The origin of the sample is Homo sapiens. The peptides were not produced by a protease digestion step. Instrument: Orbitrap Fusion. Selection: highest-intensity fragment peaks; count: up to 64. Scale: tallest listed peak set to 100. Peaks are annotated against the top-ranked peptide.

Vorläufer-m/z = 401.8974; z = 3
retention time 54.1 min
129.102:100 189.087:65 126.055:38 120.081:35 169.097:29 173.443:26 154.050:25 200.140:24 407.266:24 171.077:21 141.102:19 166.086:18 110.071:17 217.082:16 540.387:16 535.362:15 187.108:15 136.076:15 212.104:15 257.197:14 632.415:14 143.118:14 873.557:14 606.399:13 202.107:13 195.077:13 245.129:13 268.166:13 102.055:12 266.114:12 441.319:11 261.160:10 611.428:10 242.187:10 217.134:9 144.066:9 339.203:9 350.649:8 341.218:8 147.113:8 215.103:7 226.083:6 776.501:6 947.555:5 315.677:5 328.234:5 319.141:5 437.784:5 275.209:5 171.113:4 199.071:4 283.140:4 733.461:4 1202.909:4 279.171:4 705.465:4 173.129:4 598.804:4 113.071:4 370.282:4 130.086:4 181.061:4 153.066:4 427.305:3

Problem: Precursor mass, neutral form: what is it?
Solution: 1202.670 Da [(m/z − 1.00728) × 3].

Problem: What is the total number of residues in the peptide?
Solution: The peptide is 11 residues long.

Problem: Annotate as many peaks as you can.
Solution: 166.086 is y1 +F; 279.171 is y2 +L; 407.266 is y3 +K; 535.362 is y4 +K; 606.399 is y5 +A; 705.465 is y6 +V; 776.501 is y7 +A; 873.557 is y8 +P; 217.082 is b2 +SE; 261.160 is y2-H2O; 199.071 is b2-H2O; 189.087 is a2; 268.166 is int(PAV); 283.140 is int(NPA); 328.234 is int(AKK); 339.203 is int(PAVA); 370.282 is int(KKL); 427.305 is int(VAKK); 441.319 is int(AKKL); 102.055 is E immonium; 120.081 is F immonium

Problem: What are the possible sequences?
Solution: SENPAVAKKLF
Match confidence: 99%

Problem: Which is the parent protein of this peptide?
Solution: G-protein coupled receptor-associated sorting protein 2 (GPRASP2, Q96D09), residues 746 to 756.

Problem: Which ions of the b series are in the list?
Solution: b2.